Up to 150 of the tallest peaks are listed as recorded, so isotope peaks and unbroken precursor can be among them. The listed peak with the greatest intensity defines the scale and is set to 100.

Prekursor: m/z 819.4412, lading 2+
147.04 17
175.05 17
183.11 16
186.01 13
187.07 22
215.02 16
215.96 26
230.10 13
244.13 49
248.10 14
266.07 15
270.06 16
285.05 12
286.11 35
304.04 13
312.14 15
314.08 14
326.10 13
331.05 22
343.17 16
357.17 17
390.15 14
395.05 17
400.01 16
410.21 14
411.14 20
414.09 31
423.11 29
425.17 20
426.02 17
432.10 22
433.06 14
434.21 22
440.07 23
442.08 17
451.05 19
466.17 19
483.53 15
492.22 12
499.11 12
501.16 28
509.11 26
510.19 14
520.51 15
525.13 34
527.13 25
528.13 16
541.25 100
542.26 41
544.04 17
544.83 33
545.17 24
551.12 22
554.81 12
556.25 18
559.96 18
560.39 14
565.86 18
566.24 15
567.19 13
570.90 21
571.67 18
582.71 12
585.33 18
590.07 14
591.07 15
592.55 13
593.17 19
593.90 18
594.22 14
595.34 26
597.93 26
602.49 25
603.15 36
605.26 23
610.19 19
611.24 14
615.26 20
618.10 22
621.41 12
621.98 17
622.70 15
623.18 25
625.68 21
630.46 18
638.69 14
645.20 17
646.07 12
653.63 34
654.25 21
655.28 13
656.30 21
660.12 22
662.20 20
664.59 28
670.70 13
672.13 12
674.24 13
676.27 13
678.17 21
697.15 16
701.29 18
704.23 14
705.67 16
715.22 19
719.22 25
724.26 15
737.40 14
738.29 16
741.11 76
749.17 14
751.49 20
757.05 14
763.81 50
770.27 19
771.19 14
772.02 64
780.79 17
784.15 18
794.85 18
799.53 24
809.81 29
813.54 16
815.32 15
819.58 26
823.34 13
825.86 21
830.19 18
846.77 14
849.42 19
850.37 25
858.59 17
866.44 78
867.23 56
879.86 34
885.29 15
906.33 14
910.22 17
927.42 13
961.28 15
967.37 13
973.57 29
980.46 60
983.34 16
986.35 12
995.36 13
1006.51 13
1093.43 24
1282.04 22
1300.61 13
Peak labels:
ion	m/z
y1	147.04
a2	187.07
b2	215.02
y2	244.13
b3-H2O	312.14
y3-NH3	326.10
y3	343.17
b5-H2O	527.13
y5	541.25
y5 isotope	542.26
b5	545.17
y8-NH3	849.42
y8	866.44
b9-NH3	967.37
y9	980.46
Best match: ITDSQINPDLPTVPK
Confidence in the match: 0.99
Elemental formula: C72H120N18O25
Calculated monoisotopic mass: 1636.8672 Da
Error: +0.4 ppm
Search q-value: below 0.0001
Protein match: Circadian clock oscillator protein KaiA (Tery_3803, Q10Y26)
Measured neutral mass: 1636.868 Da
Residues the ladder does not order: I1-T2, D3-Q5, P8-L10, P11-T12

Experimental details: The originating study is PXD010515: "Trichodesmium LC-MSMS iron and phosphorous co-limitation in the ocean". Species sampled: Trichodesmium erythraeum IMS101. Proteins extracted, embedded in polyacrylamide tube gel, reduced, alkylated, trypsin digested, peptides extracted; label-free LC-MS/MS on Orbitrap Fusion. Recorded for this sample: strain: IMS101. Proteins were subjected to digestion with trypsin. Mass spectrometer used: Orbitrap Fusion. Fragments were measured at unit resolution, so match them within 0.5 m/z.